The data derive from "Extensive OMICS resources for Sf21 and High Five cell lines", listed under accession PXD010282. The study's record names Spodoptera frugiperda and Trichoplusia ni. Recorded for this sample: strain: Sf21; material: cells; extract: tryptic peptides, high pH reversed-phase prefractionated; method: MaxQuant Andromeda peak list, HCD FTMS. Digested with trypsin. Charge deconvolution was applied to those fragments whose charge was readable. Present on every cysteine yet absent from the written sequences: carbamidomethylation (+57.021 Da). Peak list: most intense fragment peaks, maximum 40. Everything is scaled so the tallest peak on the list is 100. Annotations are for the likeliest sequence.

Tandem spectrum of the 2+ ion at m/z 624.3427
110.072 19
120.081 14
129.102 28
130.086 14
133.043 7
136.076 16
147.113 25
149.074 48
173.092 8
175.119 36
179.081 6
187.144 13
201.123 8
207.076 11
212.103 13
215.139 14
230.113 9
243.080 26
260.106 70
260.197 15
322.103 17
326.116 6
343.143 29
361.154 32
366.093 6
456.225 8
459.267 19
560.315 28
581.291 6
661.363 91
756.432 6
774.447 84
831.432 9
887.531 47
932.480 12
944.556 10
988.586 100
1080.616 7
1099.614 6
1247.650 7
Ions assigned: 175.119: y1 | 459.267: y4 | 560.315: y5 | 661.363: y6 | 774.447: y7 | 887.531: y8 | 988.586: y9 | 260.106: b2 | 361.154: b3 | 756.432: y7-18 | 1099.614: y10-17 | 243.080: b2-17 | 343.143: b3-18 | 456.225: b4-18 | 187.144: int(TL-28) | 212.103: int(QT-18) | 215.139: int(TL) | 230.113: int(QT)
ID: MQTLLTTGQVR
Confidence in the match: 99%
Close rivals: none close
Modifications: none
Molecular formula: C52H94N16O17S
Precursor error: +0.4 ppm
Share of listed intensity explained: 68%
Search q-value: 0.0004
Neutral mass: 1246.671 Da
Termini: one end was not made by the enzyme
Stretches of unproven order: M1-Q2, G8-V10